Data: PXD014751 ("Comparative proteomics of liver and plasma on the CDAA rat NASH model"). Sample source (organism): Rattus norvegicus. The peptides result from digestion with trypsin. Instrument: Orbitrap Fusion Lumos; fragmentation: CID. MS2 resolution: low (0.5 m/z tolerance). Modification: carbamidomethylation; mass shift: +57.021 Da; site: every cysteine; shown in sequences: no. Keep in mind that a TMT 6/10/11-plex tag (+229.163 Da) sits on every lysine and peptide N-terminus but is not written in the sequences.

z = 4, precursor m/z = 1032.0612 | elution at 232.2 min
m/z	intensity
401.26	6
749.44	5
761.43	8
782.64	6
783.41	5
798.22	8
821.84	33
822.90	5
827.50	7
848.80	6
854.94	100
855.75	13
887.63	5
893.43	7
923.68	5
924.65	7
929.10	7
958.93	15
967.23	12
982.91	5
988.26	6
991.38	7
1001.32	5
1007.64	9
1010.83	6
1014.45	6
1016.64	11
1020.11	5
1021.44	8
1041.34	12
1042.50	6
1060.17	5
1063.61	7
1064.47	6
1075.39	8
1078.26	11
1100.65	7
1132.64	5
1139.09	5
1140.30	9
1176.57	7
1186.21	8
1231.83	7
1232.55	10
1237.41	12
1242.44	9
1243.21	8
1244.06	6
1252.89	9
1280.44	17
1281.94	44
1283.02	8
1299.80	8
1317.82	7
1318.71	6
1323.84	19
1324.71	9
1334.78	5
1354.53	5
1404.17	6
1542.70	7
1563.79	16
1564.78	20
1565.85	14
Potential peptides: {"GN[+0.9840]PTVEVDLYTAKGLFRAAVPSGASTGIYEALELR": "25%", "GNPTVEVDLYTAKGLFRAAVPSGASTGIYEALELR isolated at M+1": "15%", "GNPTVEVDLYTAKGLFR[+0.9840]AAVPSGASTGIYEALELR": "15%"}
Measured neutral mass: 4124.216 Da
Peak identities under the best match: 893.43 (y(7)) | 1063.61 (y(9)) | 1563.79 (y(15)) | 782.64 (y(15)++) | 1404.17 (y(25)++) | 1542.70 (y(27)++) | 1242.44 (y(33)+++) | 924.65 (b(13)++) | 798.22 (b(18)+++) | 1232.55 (b(19)++) | 821.84 (b(19)+++) | 1281.94 (b(20)++) | 854.94 (b(20)+++) | 958.93 (b(24)+++) | 1237.41 (b(32)+++) | 1280.44 (y(34)+++ or b(33)+++) | 1564.78 (y(15) isotope)